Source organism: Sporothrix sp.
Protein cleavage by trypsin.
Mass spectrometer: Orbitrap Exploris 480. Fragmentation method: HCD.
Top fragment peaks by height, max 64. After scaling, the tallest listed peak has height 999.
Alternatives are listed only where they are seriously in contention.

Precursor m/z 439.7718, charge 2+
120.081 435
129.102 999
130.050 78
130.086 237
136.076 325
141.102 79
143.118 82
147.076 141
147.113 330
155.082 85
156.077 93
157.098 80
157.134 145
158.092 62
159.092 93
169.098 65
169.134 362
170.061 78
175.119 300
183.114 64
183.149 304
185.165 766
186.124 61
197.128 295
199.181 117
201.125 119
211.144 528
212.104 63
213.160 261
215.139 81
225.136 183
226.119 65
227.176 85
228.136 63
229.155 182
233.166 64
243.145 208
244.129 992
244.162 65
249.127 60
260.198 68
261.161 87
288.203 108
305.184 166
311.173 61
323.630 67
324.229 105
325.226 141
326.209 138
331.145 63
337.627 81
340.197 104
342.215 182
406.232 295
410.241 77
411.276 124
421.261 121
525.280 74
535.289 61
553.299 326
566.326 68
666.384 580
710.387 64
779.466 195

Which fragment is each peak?
147.113 -> y1; 305.184 -> y3; 406.232 -> y4; 553.299 -> y5; 666.384 -> y6; 779.466 -> y7; 213.160 -> b2; 129.102 -> y1-18; 130.086 -> y1-17; 535.289 -> y5-18; 185.165 -> a2; 120.081 -> imm. F

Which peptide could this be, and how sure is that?
VLIFTGTK [0.99]

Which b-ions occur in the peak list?
b2.